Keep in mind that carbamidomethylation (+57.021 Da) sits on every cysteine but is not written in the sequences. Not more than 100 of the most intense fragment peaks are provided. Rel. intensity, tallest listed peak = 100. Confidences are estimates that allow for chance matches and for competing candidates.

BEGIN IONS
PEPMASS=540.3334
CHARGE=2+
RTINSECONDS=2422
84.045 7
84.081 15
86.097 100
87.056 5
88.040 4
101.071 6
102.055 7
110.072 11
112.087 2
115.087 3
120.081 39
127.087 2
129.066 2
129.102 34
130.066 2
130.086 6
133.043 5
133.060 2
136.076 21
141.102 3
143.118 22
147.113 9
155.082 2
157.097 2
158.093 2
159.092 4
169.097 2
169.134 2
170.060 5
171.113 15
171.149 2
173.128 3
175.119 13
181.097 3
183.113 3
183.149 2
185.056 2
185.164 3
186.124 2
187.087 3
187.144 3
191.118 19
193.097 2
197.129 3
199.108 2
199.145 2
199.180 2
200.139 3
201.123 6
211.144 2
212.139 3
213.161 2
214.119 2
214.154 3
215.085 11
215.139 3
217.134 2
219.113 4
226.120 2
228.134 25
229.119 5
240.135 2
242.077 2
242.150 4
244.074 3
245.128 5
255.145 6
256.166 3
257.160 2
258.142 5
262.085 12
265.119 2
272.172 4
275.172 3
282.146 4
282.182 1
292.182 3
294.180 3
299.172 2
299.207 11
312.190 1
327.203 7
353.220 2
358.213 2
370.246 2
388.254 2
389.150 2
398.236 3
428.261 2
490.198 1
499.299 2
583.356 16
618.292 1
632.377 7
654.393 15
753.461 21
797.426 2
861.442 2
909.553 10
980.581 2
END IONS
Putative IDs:
* VAGVVAPTLPR (prob. 0.99)
Chemical formula: C49H86N14O13 | Calculated mass: 1078.6499 Da | Precursor mass error: +2.2 ppm | Matched intensity: 43% | Source protein: ATP-dependent DNA helicase Q1 (RECQL, P46063) | Position in protein: 529-539 | Observed mass: 1078.652 Da | Order not shown by the fragments: P7-L9
Labelled peaks: 86.097 [imm L/I], 228.134 [b3], 143.118 [a2], 753.461 [y7], 583.356 [y5], 171.113 [b2], 654.393 [y6], 175.119 [y1], 299.207 [a4], 909.553 [y9], 327.203 [b4], 255.145 [y2-NH3], 272.172 [y2], 256.166 [int GVV], 294.180 [int PTL-H2O], 292.182 [y5(2+)], 200.139 [a3], 980.581 [y10], 112.087 [imm R-NH3], 158.093 [y1-NH3], 312.190 [int PTL]

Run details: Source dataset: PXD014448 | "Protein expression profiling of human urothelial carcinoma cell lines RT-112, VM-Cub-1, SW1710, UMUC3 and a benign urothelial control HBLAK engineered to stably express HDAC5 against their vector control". The origin of the sample is Homo sapiens. Recorded for this sample: strain: RT-112; material: cultured cells; genotype: HDAC5 overexpression (lentiviral); health: urothelial carcinoma; medium: DMEM GlutaMAX with 10% fetal calf serum. The proteins were cleaved with trypsin. Fragment spectra were generated by HCD and measured on Q Exactive.